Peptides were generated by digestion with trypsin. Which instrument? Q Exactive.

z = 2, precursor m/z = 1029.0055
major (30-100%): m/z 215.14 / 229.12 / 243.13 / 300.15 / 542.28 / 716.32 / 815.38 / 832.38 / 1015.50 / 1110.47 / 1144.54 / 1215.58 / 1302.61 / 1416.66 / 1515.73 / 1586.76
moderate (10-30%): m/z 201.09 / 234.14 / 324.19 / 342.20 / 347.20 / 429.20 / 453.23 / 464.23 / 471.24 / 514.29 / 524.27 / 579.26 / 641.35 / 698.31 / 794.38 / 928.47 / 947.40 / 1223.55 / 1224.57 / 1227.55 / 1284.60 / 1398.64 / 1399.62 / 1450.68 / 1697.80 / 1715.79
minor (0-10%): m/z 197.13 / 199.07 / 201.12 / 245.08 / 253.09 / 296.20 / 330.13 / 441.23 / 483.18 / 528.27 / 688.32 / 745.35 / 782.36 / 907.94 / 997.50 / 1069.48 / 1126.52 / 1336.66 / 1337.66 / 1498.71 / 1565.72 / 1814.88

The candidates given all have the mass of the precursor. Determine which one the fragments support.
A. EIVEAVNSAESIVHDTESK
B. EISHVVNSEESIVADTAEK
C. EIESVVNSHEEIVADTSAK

Option A. b and y ions matched in the spectrum: 21 for A, 3 for B and 3 for C.

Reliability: 0.99
Peak annotations: y2 (234.14), y4 (464.23), y5 (579.26), y6 (716.32), y7 (815.38), y8 (928.47), y9 (1015.50), y10 (1144.54), y11 (1215.58), y12 (1302.61), y13 (1416.66), y14 (1515.73), y15 (1586.76), y16 (1715.79), y17 (1814.88), y17++ (907.94), b2 (243.13), b3 (342.20), b4 (471.24), b5 (542.28), b6 (641.35), y6-H2O (698.31), y9-H2O (997.50), y12-H2O (1284.60), y13-H2O (1398.64), y13-NH3 (1399.62), y16-H2O (1697.80), b3-H2O (324.19), b4-H2O (453.23), b5-H2O (524.27), a2 (215.14), a5 (514.29), EA internal (201.09), SI internal (201.12), VE internal (229.12), HD internal (253.09), VEA internal (300.15), HDTE internal (483.18)